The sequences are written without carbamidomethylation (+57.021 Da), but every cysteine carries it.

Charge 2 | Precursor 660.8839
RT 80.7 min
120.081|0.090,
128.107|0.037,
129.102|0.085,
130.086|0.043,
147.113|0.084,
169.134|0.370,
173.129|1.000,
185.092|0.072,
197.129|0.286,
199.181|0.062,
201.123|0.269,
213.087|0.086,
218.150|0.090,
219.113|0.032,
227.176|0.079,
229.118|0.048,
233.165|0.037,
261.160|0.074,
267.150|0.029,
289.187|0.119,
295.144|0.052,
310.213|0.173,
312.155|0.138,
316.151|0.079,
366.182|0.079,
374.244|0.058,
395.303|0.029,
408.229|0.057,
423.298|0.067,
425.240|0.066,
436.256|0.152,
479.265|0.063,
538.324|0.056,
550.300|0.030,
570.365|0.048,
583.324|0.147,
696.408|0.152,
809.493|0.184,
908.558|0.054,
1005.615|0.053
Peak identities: Imm-F 120.081; y1-H2O 129.102; y1-NH3 130.086; y1 147.113; internal PV-CO 169.134; a2 173.129; internal DP-CO 185.092; internal PV 197.129; internal IL-CO 199.181; b2 201.123; internal DP 213.087; y2 218.150; internal FA 219.113; internal IL 227.176; internal LD 229.118; internal LF-CO 233.165; internal LF 261.160; internal FF-CO 267.150; y3 289.187; internal FF 295.144; internal PVI 310.213; internal DPV 312.155; b3 316.151; internal FFA 366.182; internal ILF 374.244; internal LFF 408.229; internal PVIL 423.298; internal LDPV 425.240; y4 436.256; internal LFFA 479.265; internal PVILF 570.365; y5 583.324; y6 696.408; y7 809.493; y8 908.558; y9 1005.615
Putative peptide: SLDPVILFFAAK
Est. probability: 99%
Could also be: none
Mods: none
Elemental formula: C65H101N13O16
Monoisotopic mass: 1319.7489 Da
Bond coverage: 10 of 11
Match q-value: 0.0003
Protein match: Lipoprotein, putative (TDE_1404, Q73MV3)
Protein positions: 428-439
Species: Treponema denticola
Neutral mass: 1319.753 Da

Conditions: This one is from Treponema denticola ATCC 35405. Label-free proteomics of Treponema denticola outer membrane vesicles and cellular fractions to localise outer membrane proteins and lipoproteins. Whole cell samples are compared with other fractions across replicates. Experimental condition: strain: ATCC 35405. Enzyme: trypsin. Acquisition details: instrument Q Exactive, fragmentation HCD.